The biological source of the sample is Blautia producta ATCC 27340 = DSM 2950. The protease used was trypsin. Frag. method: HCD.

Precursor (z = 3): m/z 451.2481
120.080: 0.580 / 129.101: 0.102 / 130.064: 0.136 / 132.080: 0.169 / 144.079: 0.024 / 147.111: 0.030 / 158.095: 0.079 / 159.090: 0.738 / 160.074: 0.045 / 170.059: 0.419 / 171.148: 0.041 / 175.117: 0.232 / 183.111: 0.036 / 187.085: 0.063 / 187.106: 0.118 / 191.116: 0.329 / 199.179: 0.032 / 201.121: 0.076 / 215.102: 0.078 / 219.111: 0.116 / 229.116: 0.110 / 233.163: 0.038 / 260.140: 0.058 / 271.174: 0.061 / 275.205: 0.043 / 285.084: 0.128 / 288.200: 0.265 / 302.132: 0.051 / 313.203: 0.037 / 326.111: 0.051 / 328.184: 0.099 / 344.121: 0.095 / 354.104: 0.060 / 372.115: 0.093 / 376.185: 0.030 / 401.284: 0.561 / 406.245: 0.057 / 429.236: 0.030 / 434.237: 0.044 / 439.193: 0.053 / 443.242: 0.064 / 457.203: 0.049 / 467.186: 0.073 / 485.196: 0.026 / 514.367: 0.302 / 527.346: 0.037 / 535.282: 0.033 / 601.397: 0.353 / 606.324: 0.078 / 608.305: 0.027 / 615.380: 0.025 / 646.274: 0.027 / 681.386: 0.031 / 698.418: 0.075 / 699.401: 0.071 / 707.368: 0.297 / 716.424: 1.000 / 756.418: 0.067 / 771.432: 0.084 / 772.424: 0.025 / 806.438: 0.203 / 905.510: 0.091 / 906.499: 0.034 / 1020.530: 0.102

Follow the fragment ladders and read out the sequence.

Charge 3+ and m/z 451.2481 put the neutral mass of the precursor at 1350.722 Da.

The y ions, taken from the C-terminus, build up from water plus a proton (19.018):
y1 147.111: +128.093 = K
y2 275.205: +128.094 = K
y3 406.245: +131.040 = M
y4 535.282: +129.037 = E
y5 606.324: +71.042 = A
y6 707.368: +101.044 = T
y7 806.438: +99.070 = V
y8 905.510: +99.072 = V
y9 1020.530: +115.020 = D
From the last y ion up to MH+: 331.20 = a gap of unknown composition

From these steps alone: <331.20>DVVTAEMKK.

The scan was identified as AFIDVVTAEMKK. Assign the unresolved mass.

331.20 = AFI (calculated 331.190)
Calculated mass 1350.722 Da; observed 1350.722 Da.

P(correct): 0.99
Assigned peaks: y1 = 147.111, y2 = 275.205, y3 = 406.245, y4 = 535.282, y5 = 606.324, y6 = 707.368, y7 = 806.438, y8 = 905.510, y9 = 1020.530, b2 = 219.111, y1-H2O = 129.101, a2 = 191.116, internal TAE = 302.132, internal IDV = 328.184, internal FID = 376.185, F immonium = 120.080